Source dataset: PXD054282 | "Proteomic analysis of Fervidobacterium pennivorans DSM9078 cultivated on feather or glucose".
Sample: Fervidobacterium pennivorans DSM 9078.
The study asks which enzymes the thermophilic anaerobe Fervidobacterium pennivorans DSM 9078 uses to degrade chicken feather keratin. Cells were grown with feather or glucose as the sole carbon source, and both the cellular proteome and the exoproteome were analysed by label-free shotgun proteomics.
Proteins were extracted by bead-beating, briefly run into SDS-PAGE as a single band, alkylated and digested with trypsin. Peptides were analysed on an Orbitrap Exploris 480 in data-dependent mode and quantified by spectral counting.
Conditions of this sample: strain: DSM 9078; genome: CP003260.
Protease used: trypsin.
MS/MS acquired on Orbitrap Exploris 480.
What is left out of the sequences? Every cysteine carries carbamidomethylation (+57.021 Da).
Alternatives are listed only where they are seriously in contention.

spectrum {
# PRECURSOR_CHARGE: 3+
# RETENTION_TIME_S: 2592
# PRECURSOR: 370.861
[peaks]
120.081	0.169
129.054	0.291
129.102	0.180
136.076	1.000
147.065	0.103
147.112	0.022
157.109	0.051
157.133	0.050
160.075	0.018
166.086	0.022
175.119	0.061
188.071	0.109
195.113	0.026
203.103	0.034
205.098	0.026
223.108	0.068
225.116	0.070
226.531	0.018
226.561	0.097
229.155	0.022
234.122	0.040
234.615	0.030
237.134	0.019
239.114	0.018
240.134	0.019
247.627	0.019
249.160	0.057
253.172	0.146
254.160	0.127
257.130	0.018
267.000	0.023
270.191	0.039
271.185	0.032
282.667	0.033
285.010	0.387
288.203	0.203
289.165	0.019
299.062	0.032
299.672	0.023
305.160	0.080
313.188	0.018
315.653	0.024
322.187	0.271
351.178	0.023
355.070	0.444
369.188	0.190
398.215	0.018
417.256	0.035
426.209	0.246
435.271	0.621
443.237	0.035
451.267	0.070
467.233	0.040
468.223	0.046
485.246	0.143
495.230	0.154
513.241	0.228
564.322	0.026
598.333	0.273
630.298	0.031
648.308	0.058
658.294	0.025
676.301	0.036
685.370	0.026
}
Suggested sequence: RPDGSYIRF
Conf.: 99%
Could also be: none close
Matched intensity: 55% | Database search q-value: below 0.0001 | Species: Fervidobacterium pennivorans
Fragment ions:
* 166.086 = y1
* 322.187 = y2
* 435.271 = y3
* 598.333 = y4
* 299.672 = y4(2+)
* 685.370 = y5
* 254.160 = b2
* 369.188 = b3
* 426.209 = b4
* 513.241 = b5
* 676.301 = b6
* 305.160 = y2-NH3
* 237.134 = b2-NH3
* 351.178 = b3-H2O
* 205.098 = b4-NH3(2+)
* 495.230 = b5-H2O
* 658.294 = b6-H2O
* 398.215 = a4
* 485.246 = a5
* 648.308 = a6
* 270.191 = IR internal
* 120.081 = Imm-F
* 136.076 = Imm-Y